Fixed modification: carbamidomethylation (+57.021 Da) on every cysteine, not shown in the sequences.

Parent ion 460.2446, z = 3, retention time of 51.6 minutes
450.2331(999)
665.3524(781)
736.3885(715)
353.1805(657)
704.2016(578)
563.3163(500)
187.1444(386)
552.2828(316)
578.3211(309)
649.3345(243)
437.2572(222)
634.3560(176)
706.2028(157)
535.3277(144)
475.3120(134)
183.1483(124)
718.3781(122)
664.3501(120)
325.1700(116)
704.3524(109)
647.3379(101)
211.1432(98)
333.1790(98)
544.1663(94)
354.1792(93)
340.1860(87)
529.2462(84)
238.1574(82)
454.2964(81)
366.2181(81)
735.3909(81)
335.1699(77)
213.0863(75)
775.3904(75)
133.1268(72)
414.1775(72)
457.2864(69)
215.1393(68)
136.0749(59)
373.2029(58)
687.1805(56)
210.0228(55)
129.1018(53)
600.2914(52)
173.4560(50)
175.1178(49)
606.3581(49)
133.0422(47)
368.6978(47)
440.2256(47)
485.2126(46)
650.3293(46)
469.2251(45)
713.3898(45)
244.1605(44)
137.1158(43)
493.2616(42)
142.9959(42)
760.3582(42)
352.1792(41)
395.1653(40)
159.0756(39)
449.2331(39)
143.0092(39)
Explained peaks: y2 +GR(+6.02) = 238.16 | y3 +Q = 366.22 | y4 +A = 437.26 | y5 +D = 552.28 | y6 +P = 649.33 | y6 2+ = 325.17 | y7-H2O = 760.36 | b2-H2O = 244.16 | b4-H2O = 454.30
Proposed peptide: EK(+4.03)PLEEPDAQGR(+6.02)
ID confidence: 0.75
Competing matches: anything else (0.25)
Neutral mass: 1377.712 Da

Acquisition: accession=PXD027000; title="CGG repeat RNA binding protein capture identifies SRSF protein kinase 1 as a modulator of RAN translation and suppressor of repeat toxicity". Species of origin: Homo sapiens. The sample: strain: HEK293T; material: cells; extract: FLAG pull-down of PP7-tagged RNA. The peptides result from digestion with trypsin. Instrument used: Orbitrap Fusion. Fragmentation used: HCD.